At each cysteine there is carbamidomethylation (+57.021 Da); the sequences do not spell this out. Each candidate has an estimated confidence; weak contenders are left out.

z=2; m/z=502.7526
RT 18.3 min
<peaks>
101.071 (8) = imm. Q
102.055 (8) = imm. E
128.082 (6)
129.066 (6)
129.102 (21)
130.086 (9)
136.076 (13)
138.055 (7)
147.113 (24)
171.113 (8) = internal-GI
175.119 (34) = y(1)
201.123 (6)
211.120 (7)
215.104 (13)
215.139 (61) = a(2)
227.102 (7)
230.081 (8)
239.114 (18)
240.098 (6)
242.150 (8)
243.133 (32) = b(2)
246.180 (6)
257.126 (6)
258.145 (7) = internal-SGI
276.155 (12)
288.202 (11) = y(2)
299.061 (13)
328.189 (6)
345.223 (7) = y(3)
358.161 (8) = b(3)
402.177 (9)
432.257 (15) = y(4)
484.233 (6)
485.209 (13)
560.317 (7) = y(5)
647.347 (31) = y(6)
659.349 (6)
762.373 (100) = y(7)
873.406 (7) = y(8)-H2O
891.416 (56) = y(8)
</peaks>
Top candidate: IEDSQSGIR
Reliability: 99%
Lower-ranked matches: nothing close
PTMs: none
Molecular formula: C40H69N13O17
Calculated mass: 1003.4934 Da
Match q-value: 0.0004
From protein: Auxin-responsive protein (AXG93_3340s1110, A0A176VSG9)
Residues: 159-167
Precursor neutral mass: 1003.491 Da
Stretches of unproven order: none

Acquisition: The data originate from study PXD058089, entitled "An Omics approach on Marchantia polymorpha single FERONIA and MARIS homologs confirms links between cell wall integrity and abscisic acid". Species: Marchantia polymorpha. Conditions of this sample: run type: fraction series; material: thallus with rhizoids; pooled conditions: Tak-1, Tak-2, Mpfer-1, Mpmri-1; extract: strong cation exchange fractionation; fraction: SCX fraction 5. Cleaved with trypsin. Mass spectrometer: Q Exactive Plus. Fragmentation method: HCD.